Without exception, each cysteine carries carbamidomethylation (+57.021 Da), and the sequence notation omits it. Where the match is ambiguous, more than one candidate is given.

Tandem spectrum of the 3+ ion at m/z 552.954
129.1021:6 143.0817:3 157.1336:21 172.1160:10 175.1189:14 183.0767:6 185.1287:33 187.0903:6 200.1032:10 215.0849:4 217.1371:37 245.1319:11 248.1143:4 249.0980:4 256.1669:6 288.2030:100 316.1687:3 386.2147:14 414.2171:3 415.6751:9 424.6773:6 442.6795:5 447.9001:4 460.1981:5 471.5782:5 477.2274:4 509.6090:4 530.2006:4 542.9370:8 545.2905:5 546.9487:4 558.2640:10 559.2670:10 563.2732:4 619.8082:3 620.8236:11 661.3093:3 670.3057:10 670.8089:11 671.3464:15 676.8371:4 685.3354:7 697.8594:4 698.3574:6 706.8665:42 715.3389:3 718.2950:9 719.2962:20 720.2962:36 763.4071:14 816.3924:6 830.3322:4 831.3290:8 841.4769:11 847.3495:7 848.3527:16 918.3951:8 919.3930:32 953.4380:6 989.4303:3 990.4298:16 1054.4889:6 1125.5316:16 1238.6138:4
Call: MLATHTGRKEEDIR, 99%
Bond coverage: 7 of 13 | Organism: Frankia alni | Residues whose order the peaks leave open: H5-K9, E10-D12
Peak annotations:
- 175.1189: y1+
- 217.1371: a2+
- 245.1319: b2+
- 288.2030: y2+
- 316.1687: b3+
- 447.9001: y11+++
- 471.5782: y12+++
- 546.9487: precursor-H2O+++
- 620.8236: y10++
- 661.3093: y5+
- 671.3464: y11++
- 685.3354: b12++
- 697.8594: y12-H2O++
- 698.3574: y12-NH3++
- 706.8665: y12++
- 763.4071: y13++

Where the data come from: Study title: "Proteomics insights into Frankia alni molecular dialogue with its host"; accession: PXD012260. Derived from Frankia alni ACN14a. Sample details: strain: ACN14a. For digestion, trypsin was used. These spectra were measured on Q Exactive.